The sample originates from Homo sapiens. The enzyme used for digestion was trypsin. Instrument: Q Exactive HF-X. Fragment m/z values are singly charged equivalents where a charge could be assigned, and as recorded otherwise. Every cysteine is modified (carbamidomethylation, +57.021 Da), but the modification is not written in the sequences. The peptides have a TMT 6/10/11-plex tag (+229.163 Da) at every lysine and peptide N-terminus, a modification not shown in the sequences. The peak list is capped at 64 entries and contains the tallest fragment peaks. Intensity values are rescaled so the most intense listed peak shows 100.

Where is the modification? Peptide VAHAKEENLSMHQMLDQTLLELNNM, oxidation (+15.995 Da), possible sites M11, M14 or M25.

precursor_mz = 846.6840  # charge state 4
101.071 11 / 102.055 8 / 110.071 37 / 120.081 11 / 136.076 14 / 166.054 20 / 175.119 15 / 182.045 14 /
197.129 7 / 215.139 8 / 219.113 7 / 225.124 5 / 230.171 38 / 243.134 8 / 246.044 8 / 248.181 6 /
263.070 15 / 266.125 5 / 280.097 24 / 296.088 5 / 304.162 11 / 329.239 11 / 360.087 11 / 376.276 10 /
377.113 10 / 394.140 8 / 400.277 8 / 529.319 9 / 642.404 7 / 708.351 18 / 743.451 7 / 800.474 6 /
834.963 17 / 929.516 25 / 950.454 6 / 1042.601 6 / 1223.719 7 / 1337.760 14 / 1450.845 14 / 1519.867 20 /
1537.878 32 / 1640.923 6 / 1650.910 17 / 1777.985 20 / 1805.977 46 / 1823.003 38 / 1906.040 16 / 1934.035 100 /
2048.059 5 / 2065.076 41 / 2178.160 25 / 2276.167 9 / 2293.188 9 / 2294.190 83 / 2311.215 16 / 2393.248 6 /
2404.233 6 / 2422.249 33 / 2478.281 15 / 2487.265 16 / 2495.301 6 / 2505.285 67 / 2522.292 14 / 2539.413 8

Site = M25; peptide = VAHAKEENLSMHQMLDQTLLELNNM(ox). Checked against y2 at 280.097, b14 at 2065.076 and b15 at 2178.160: M25 fits, no fit for M14. The ion evidence from b12 at 1805.977, b13 at 1934.035 and b14 at 2065.076 matches a modified M25 and not a modification on M11.

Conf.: near certain, 99%
Labelled peaks:
166.054 y1
280.097 y2
394.140 y3
329.239 b1
400.277 b2
1223.719 b7
1337.760 b8
1450.845 b9
1537.878 b10
834.963 b11(2+)
1805.977 b12
1934.035 b13
2065.076 b14
2178.160 b15
2293.188 b16
2522.292 b18
263.070 y2-NH3
377.113 y3-NH3
1519.867 b10-H2O
1650.910 b11-H2O
2048.059 b14-NH3
2276.167 b16-NH3
2404.233 b17-NH3
2505.285 b18-NH3
1777.985 a12
1906.040 a13
197.129 internal-TL-H2O
215.139 internal-TL
225.124 internal-LE-H2O
243.134 internal-LE
266.125 internal-HQ
101.071 immonium Q
102.055 immonium E
110.071 immonium H
230.171 cleaved tag